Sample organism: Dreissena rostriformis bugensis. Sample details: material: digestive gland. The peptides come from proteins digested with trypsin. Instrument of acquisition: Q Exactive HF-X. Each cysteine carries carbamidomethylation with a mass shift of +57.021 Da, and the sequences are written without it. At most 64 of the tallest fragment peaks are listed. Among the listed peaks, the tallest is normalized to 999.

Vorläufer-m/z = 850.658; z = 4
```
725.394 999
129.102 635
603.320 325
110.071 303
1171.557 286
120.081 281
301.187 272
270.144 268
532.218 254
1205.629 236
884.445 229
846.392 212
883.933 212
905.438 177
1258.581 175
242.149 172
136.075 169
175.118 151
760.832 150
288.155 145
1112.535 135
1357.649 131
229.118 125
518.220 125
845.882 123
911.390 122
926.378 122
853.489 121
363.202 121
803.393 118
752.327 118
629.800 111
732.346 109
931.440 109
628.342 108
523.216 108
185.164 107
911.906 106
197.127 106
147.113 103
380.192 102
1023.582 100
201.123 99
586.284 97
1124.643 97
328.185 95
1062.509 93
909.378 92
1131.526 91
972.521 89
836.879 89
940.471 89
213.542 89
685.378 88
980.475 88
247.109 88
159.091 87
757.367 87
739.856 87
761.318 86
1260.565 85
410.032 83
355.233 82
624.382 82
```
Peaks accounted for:
| m/z | ion |
|---|---|
| 175.12 | y1 +R |
| 628.34 | y5 |
| 725.39 | y6 +P |
| 363.20 | y6 2+ |
| 853.49 | y7 +K |
| 1023.58 | y9 +GL |
| 1124.64 | y10 +T |
| 883.93 | y15 2+ |
| 940.47 | y16 2+ +I |
| 1112.54 | y19 2+ +TDQ |
| 926.38 | b8 |
| 532.22 | b9 2+ +H |
| 760.83 | b13 2+ |
| 845.88 | b15 2+ +IG |
| 911.39 | b16 2+ +M |
| 523.22 | b9-H2O 2+ |
| 752.33 | b13-NH3 2+ |
| 836.88 | b15-H2O 2+ |
| 846.39 | precursor-NH3 4+ |
| 201.12 | int(VE-CO) |
| 229.12 | int(VE) |
| 242.15 | int(QI) |
| 110.07 | imm. H |
| 120.08 | imm. F |
| 159.09 | imm. W |
What it could be:
1. EGSSHNWQHITDQIGMFCFTGLKPPQVER (high, 90%)
Calculated mass: 3398.5925 Da
Neutral mass: 3398.603 Da
Residues whose order the peaks leave open: E1-Q8, T11-Q13, F17-F19, G21-L22, P25-E28